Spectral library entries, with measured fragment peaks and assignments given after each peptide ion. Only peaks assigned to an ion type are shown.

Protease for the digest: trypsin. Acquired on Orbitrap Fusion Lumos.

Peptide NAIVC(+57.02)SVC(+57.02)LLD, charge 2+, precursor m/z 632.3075
133.0430  402 Imm-C(cam) / 158.0922  284 a2 / 186.0871  516 b2 / 229.1178  56 y2-H2O / 271.1763  125 a3 / 281.1594  50 b3-H2O / 282.1445  69 b3-NH3 / 299.1709  999 b3 / 329.1275  290 int. VC(+57.02)S-H2O / 347.1371  281 int. VC(+57.02)S
373.1897  124 int. IVC(+57.02) / 387.2053  162 int. C(+57.02)LL / 398.2393  350 b4 / 446.2013  52 int. VC(+57.02)SV / 460.2185  95 int. IVC(+57.02)S / 507.1674  90 int. C(+57.02)SVC(+57.02) / 530.2750  51 a5 / 558.2675  173 b5 / 627.2906  278 b6-H2O / 645.2991  275 b6
726.3577  266 b7-H2O / 744.3669  164 b7 / 876.4026  51 a8 / 886.3836  43 b8-H2O / 887.3743  144 b8-NH3 / 904.3967  236 b8
Estimated confidence: 0.99

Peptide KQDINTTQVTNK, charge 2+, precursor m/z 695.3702
129.1018  749 y1-H2O / 130.0859  187 y1-NH3 / 147.1126  387 y1 / 240.1339  88 b2-NH3 / 244.1301  83 y2-NH3 / 257.1609  95 b2 / 357.1758  100 int. QDI / 445.2022  73 int. NTTQ / 457.2758  266 a4 / 461.2708  277 y4
465.2358  123 b8++ / 485.2686  273 b4 / 582.2866  136 b5-NH3 / 599.3171  90 b5 / 791.4215  283 y7 / 905.4647  707 y8 / 911.4544  999 b8-H2O / 929.4611  247 b8 / 1133.5681  188 y10 / 1261.6316  404 y11
Estimated confidence: 0.85
Competing matches: KQDINTQTVTNK [0.15]

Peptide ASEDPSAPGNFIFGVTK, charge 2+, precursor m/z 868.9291
141.0641  31 b2-H2O / 141.1026  19 int. AP-CO / 147.1131  43 y1 / 155.0817  21 int. PG / 157.0977  34 int. GV / 159.0769  80 b2 / 167.0819  90 int. PS-H2O / 169.0979  19 int. AP / 185.0922  81 int. PS / 199.0715  42 int. SE-H2O
213.0869  25 int. DP / 217.0827  59 int. SE / 227.0668  55 int. ED-H2O / 230.1507  23 y2-H2O / 238.1189  152 int. PSA-H2O / 245.0771  61 int. ED / 248.1610  123 y2 / 256.1293  90 int. PSA / 261.1597  20 int. FI / 269.1248  111 int. PGN
270.1086  70 b3-H2O / 282.1098  79 int. DPS-H2O / 288.1192  22 b3 / 300.1199  36 int. DPS / 304.1666  19 int. FGV / 314.0986  25 int. SED-H2O / 318.1821  22 int. IFG / 332.1095  137 int. SED / 347.2296  22 y3 / 385.1350  31 b4-H2O
403.1485  80 b4 / 404.2510  133 y4 / 416.1939  212 int. PGNF / 429.1617  31 int. SEDP / 529.2767  110 int. PGNFI / 551.3206  297 y5 / 587.2366  19 b6 / 640.2560  22 b7-H2O / 658.2722  62 b7 / 664.4028  109 y6
676.3470  46 int. PGNFIF / 811.4698  73 y7 / 908.4808  20 y8-NH3 / 982.5356  99 y9 / 1061.5750  43 y10-H2O / 1062.5576  33 y10-NH3 / 1079.5875  999 y10 / 1150.6234  122 y11 / 1237.6542  107 y12 / 1316.7030  18 y13-H2O
1334.7089  138 y13
Estimated confidence: 0.99